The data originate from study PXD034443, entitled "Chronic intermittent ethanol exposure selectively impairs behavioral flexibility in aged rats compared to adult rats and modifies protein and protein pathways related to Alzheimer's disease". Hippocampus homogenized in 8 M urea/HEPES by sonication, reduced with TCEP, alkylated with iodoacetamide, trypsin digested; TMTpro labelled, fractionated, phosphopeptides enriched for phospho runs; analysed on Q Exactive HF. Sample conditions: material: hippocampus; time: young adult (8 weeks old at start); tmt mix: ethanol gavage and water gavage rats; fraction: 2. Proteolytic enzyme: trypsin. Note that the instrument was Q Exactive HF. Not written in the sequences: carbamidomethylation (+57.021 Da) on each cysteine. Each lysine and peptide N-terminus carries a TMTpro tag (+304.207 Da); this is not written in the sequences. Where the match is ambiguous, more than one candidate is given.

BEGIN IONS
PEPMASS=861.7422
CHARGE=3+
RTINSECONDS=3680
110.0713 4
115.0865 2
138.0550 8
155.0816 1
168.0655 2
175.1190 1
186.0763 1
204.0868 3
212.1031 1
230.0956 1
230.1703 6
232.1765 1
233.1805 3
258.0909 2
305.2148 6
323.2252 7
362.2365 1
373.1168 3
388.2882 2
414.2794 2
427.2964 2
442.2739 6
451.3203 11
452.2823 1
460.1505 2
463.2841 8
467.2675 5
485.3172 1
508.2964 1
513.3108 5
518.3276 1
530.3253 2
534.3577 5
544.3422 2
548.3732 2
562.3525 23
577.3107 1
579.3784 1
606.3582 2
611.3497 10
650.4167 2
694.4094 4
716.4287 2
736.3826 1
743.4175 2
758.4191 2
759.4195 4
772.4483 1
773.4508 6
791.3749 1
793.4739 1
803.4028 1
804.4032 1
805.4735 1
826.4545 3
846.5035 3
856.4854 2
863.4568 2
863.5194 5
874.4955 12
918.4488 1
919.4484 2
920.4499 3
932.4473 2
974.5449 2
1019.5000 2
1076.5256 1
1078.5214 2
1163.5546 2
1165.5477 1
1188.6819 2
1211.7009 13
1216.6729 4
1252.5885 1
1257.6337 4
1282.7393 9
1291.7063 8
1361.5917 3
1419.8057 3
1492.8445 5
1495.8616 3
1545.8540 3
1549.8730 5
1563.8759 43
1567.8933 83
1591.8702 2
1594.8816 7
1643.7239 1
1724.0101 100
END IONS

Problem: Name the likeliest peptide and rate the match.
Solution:
1. GTVPGGTPCDSSSGTCFCK - 0.99

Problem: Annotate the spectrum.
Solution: 451.32 is y1 | 611.35 is y2 | 758.42 is y3 | 918.45 is y4 | 1019.50 is y5 | 1076.53 is y6 | 1163.55 is y7 | 362.24 is b1 | 463.28 is b2 | 562.35 is b3 | 716.43 is b5 | 773.45 is b6 | 874.50 is b7 | 544.34 is b3-H2O | 856.49 is b7-H2O | 534.36 is a3 | 846.50 is a7 | 305.21 is cleaved tag

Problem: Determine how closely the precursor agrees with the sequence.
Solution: With a calculated m/z of 861.7426, the error comes to -0.5 ppm.